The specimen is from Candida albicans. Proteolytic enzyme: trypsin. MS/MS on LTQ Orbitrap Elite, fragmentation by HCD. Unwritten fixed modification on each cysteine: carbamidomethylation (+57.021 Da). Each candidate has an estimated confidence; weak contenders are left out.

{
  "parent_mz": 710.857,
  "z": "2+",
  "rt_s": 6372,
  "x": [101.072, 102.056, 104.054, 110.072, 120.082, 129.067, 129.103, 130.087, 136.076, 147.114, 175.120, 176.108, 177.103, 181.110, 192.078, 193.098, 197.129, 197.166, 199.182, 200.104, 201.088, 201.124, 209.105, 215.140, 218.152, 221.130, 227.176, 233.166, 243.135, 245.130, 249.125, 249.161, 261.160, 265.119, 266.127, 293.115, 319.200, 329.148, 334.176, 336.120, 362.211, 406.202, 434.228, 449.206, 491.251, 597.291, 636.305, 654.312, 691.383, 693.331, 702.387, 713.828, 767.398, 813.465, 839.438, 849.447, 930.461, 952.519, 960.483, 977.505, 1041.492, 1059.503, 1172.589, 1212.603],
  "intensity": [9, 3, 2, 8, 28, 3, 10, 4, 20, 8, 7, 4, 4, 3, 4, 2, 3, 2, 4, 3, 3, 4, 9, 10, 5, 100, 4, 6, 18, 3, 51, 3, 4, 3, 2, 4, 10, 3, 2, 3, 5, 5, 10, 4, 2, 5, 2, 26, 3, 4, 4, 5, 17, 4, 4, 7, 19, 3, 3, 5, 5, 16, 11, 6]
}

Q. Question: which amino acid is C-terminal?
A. K = lysine.

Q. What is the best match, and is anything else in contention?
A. TFIEYLGYDTAK
How sure: 0.99
Could also be: n/a

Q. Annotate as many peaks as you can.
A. imm(E) at 102.06, imm(F) at 120.08, y(1)-18 at 129.10, y(1)-17 at 130.09, imm(Y) at 136.08, y(1) at 147.11, y(2)-17 at 201.12, internal IE-28 at 215.14, y(2) at 218.15, a(2) at 221.13, internal FI-28 at 233.17, internal IE at 243.14, b(2) at 249.13, internal FI at 261.16, internal EY-28 at 265.12, internal EY at 293.12, y(3) at 319.20, internal YLG at 334.18, internal GYD at 336.12, b(3) at 362.21, internal IEY at 406.20, y(4) at 434.23, internal LGYD at 449.21, b(4) at 491.25, y(5) at 597.29, b(5)-18 at 636.31, b(5) at 654.31, b(6) at 767.40, y(8) at 930.46, y(9)-18 at 1041.49, y(9) at 1059.50, y(10) at 1172.59

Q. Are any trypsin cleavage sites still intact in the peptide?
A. Missed cleavages: none.

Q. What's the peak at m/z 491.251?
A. m/z 491.251 is due to b(4), that is, the first 4 residues (TFIE), charge 1+.